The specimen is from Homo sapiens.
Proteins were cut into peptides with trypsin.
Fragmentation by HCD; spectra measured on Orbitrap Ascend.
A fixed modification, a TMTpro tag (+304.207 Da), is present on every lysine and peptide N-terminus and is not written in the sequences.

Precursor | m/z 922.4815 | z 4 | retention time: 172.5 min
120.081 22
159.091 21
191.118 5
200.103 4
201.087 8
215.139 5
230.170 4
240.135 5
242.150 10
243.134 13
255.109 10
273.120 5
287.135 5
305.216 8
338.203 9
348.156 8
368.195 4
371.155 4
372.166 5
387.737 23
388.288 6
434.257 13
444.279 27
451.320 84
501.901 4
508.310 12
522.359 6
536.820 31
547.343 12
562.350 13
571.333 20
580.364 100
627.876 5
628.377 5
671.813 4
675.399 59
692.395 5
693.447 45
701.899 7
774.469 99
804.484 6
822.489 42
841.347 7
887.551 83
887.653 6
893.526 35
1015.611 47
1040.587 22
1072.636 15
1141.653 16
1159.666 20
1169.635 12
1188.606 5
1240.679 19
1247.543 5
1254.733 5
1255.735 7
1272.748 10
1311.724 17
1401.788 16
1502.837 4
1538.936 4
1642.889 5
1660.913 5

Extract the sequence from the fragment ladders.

Converting the precursor at m/z 922.4815 (4+) to neutral mass gives 3685.897 Da.

We read the y series from the C-terminus, starting from water plus a proton (19.018):
y1 451.320: +432.302 = K(+304.21)
y2 580.364: +129.044 = E
y3 693.447: +113.083 = L/I
y4 822.489: +129.042 = E
y5 893.526: +71.037 = A
y6 1040.587: +147.061 = F
y7 1169.635: +129.048 = E
y8 1240.679: +71.044 = A
y9 1311.724: +71.045 = A
Subtract the last y ion from the whole peptide (MH+): 2375.18 = an unresolved gap

b series read N-terminus first; origin at a proton (1.007):
b1 434.257: +433.250 = E with the terminal +304.21
b2 547.343: +113.086 = L/I
b3 675.399: +128.056 = Q
b4 774.469: +99.070 = V
b5 887.551: +113.082 = L/I
b6 1015.611: +128.060 = Q
b7 1072.636: +57.025 = G
b8 1159.666: +87.030 = S
b9 1272.748: +113.082 = L/I
b10 1401.788: +129.040 = E
b11 1502.837: +101.049 = T
b13 1660.913: +158.076 = a mass that would fit A + S, or G + T

Joining the ladders at b 1660.913 and y 1311.724: 715.27 = an unresolved gap

Partial sequence: ELQVLQGSLET[gap 158.076][gap 715.27]AAEFAELEK. Any L could be I.

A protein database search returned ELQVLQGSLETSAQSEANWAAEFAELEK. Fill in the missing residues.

The gap of 158.076 is SA, calculated 158.069.
The gap of 715.27 is QSEANW, calculated 715.293.
The peptide's calculated mass is 3685.897 Da.

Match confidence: 99%
Fragment matches:
451.320 y1
580.364 y2
693.447 y3
822.489 y4
893.526 y5
1040.587 y6
1169.635 y7
1240.679 y8
1311.724 y9
434.257 b1
547.343 b2
675.399 b3
774.469 b4
887.551 b5
1015.611 b6
1072.636 b7
1159.666 b8
1272.748 b9
1401.788 b10
1502.837 b11
1660.913 b13
562.350 y2-18
804.484 y4-18
1141.653 b8-18
1254.733 b9-18
1255.735 b9-17
1642.889 b13-18
200.103 AQ internal
201.087 EA internal
215.139 LE-28 internal
242.150 LQ internal
243.134 LE internal
255.109 QGS-18 internal
273.120 QGS internal
287.135 SAQ internal
348.156 AEF internal
372.166 ANW internal
120.081 imm(F)
159.091 imm(W)
305.216 intact tag